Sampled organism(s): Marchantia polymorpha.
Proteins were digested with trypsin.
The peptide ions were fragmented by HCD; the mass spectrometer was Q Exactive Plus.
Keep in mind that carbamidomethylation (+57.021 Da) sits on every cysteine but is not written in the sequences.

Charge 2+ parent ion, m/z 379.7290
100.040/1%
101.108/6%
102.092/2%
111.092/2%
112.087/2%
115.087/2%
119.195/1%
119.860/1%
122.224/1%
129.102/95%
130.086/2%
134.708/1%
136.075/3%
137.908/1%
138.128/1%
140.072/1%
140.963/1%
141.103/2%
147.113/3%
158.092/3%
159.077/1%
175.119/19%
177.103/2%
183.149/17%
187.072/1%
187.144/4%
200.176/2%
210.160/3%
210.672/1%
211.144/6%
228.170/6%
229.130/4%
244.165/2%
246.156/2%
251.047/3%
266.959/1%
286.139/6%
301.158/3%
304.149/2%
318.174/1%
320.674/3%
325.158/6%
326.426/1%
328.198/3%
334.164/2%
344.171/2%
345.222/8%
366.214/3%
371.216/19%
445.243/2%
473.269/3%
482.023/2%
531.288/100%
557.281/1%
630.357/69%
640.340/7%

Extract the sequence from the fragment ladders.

From precursor m/z 379.7290 and charge 2+, the neutral mass comes to 757.443 Da.

y-ion series, C-terminus onward, starting at 19.018 (water plus a proton):
y1 175.119: +156.101 = R
y2 246.156: +71.037 = A
y3 345.222: +99.066 = V
y ion 531.288: +186.066 = a gap that fits W, or A + D, or E + G (order open)
y ion 630.357: +99.069 = V
From: last y ion; to: whole peptide (MH+); difference: 128.09 = K

That gives KV[gap 186.066]VAR; these steps do not settle the rest.

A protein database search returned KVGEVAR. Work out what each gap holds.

GE accounts for the 186.066 gap (calc. 186.064).
Total: 757.445 Da calculated, 757.443 Da from the precursor.

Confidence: 0.99
Peak annotations:
175.119	y1
246.156	y2
345.222	y3
531.288	y5
630.357	y6
228.170	b2
158.092	y1-NH3
229.130	y2-NH3
328.198	y3-NH3
210.160	b2-H2O
211.144	b2-NH3
101.108	a1
200.176	a2
371.216	prec-NH3^2
159.077	internal GE-CO
187.072	internal GE
286.139	internal VGE
112.087	immonium R-NH3